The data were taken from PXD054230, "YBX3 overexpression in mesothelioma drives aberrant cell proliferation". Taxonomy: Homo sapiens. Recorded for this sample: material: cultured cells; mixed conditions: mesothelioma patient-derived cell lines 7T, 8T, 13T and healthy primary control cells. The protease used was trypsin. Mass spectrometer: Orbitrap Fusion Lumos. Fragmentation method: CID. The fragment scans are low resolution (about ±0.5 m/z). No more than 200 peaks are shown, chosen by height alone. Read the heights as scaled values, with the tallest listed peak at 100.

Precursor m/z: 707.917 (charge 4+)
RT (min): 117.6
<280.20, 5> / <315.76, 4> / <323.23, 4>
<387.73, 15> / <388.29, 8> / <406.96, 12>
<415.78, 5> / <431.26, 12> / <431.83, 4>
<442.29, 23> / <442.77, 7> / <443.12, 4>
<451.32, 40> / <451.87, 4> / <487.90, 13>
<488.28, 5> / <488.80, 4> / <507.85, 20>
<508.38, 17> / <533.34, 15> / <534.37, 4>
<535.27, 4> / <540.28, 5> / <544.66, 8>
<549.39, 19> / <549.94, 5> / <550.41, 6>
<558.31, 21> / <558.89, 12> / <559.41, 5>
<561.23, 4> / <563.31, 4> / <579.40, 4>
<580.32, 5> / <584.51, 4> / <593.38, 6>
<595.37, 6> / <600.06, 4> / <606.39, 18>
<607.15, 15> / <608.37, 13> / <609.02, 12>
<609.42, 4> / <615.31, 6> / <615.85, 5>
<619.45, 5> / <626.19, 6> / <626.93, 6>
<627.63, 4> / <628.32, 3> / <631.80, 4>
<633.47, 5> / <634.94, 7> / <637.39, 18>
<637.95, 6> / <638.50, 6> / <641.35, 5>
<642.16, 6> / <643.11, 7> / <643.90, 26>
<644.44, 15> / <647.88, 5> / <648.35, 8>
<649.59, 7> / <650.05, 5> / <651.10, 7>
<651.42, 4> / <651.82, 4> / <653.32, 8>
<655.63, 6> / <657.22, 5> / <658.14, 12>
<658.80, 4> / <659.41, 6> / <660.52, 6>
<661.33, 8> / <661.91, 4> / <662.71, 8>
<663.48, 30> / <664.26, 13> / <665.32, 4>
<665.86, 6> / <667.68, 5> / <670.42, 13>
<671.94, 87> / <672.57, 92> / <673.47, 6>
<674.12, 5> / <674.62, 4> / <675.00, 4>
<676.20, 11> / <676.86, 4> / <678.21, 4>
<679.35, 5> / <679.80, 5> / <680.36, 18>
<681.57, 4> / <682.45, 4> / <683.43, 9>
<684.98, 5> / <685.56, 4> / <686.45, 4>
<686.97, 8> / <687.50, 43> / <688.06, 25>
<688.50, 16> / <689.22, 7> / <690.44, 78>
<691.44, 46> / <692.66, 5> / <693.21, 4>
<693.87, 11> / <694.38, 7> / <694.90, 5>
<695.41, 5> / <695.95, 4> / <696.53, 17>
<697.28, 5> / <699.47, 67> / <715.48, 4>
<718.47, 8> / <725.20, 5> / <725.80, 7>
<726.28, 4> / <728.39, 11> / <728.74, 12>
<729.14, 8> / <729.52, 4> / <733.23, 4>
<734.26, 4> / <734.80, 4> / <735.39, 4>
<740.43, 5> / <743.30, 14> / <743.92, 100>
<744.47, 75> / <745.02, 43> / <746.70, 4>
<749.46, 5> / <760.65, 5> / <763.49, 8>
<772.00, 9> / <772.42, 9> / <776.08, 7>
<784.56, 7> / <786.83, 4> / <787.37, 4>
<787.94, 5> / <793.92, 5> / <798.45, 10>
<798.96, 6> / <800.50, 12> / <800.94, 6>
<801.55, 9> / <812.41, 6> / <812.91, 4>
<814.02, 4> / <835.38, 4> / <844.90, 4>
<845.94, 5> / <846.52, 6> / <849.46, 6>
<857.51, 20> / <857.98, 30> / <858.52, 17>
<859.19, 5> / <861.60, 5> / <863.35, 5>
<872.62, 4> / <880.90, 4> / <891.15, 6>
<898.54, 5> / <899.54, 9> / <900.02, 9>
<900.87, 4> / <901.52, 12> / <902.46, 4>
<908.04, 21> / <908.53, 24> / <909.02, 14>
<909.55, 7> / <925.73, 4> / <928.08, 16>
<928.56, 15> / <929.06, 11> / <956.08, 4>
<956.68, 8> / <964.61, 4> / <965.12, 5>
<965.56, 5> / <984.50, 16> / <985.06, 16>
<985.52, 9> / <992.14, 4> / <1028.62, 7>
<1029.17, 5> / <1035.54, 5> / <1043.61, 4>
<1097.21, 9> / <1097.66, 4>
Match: [TMTpro]-EVPLSALTNILSAQLISHWK[TMTpro] [confident, 99%]
Modified residues: a TMTpro tag on the N-terminus and a TMTpro tag on K20 | Molecular formula: C118[13C]14H216N28[15N]4O35 | Bond coverage: 12 of 19 | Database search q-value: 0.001 | Residues the ladder does not order: E1-V2, P3-A6, A13-L15, S17-H18
Explained peaks:
* 743.92 = y10 2+
* 671.94 = b10 2+
* 687.50 = y9 2+
* 451.32 = y1
* 908.04 = y13 2+
* 857.51 = y12 2+
* 637.39 = y2
* 984.50 = b16 2+
* 928.08 = b15 2+
* 533.34 = b2
* 487.90 = y5 2+
* 901.52 = b6
* 800.50 = y11 2+
* 728.74 = b11 2+
* 772.00 = b12 2+
* 534.37 = b2 iso1
* 902.46 = b6 iso1